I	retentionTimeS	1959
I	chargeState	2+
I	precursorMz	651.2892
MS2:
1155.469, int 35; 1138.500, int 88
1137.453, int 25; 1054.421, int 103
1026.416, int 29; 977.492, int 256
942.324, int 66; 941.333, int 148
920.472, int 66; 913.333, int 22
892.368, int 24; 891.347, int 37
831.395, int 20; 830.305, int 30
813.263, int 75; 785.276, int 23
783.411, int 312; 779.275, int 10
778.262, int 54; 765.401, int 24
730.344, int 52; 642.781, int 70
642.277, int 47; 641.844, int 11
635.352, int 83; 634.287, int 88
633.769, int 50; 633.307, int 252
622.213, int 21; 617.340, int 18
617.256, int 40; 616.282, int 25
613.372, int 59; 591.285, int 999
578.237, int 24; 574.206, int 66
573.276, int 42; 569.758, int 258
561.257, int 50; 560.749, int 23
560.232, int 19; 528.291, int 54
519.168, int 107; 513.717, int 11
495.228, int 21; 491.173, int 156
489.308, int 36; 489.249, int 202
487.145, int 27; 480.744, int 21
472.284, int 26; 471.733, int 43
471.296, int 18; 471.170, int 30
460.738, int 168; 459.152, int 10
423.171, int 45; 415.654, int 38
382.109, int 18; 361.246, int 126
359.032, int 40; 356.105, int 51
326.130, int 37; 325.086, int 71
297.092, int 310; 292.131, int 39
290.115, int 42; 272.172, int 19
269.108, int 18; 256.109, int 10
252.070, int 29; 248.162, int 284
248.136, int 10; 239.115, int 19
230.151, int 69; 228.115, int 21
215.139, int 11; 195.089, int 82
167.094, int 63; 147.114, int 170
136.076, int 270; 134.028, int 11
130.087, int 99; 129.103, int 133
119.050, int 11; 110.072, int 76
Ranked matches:
- YC(+57.02)GHMYQ(+0.98)LTK (confidence 55%)
- YC(+57.02)GHMYQLTK with an M+1 precursor (confidence 30%)
Either deamidation, or the instrument picked a heavier isotope.
Protein match: E3 ubiquitin-protein ligase CBL-C (CBLC, Q9ULV8)
Position in protein: 144-153
Protein's organism: Homo sapiens
Measured neutral mass: 1300.564 Da
Explained peaks (best match):
imm. H 110.072
y1-H2O+ 129.103
y1-NH3+ 130.087
imm. Y 136.076
y1+ 147.114
y2-H2O+ 230.151
y2+ 248.162
GHM internal 326.130
y3+ 361.246
b7++ 471.170
y4-H2O+ 472.284
y9-H2O++ 560.749
y9++ 569.758
b9++ 578.237
parent-NH3++ 642.781
a7+ 913.333
b7+ 941.333
a8+ 1026.416
b8+ 1054.421
b9-H2O+ 1137.453
y9+ 1138.500
b9+ 1155.469

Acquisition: The specimen is from Homo sapiens. The digesting enzyme was trypsin. Fragmentation was done with HCD.